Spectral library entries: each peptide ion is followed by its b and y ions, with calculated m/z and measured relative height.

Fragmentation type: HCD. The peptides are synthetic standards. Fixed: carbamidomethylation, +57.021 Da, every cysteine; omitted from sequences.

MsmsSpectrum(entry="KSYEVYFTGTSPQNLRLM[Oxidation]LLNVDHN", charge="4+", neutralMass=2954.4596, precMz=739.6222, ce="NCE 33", mz=[133.061,216.134,270.120,379.198,385.147,385.690,459.224,484.215,508.240,509.748,564.966,588.782,593.977,598.258,607.309,620.827,677.369,680.349,711.342,711.354,734.390,770.372,798.420,824.426,846.946,890.462,917.440,940.986,969.497,1018.488,1020.021,1075.510,1176.557], intensity=[45.1,7.2,85.8,7.2,40.2,4.8,4.1,12.7,16.4,10.6,72.6,2.2,9.2,29.9,72.6,5.6,8.7,3.6,10.3,10.3,36.8,86.3,24.1,7.0,100.0,27.9,38.0,9.3,18.0,10.9,12.0,9.6,3.0], label=["y1","b2","y2","b3","y3","b6^2","b7^2","y4","b4","b8^2","y14^3","b10^2","y15^3","y5","b5","y10^2","y11^2","y18^3","y6","b18^3","y12^2","b6","y13^2","y7","y14^2","y15^2","b7","y16^2","y17^2","b8","y18^2","b9","b10"])

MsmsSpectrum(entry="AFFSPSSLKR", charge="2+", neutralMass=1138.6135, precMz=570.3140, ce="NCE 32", mz=[175.119,219.113,303.214,344.211,366.181,387.727,503.330,590.362,687.415,774.447,921.515], intensity=[52.8,100.0,3.7,29.1,14.2,13.8,11.9,8.0,67.6,33.1,11.1], label=["y1","b2","y2","y6^2","b3","y7^2","y4","y5","y6","y7","y8"])

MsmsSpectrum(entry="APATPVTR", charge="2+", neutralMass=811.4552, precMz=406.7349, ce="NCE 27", mz=[169.097,175.119,236.648,240.134,276.167,287.171,341.182,371.216,375.235,472.288,573.336,644.373,741.425], intensity=[39.6,2.8,9.2,11.7,1.7,3.5,13.4,100.0,2.8,95.9,43.7,90.2,11.5], label=["b2","y1","y4^2","b3","y2","y5^2","b4","y7^2","y3","y4","y5","y6","y7"])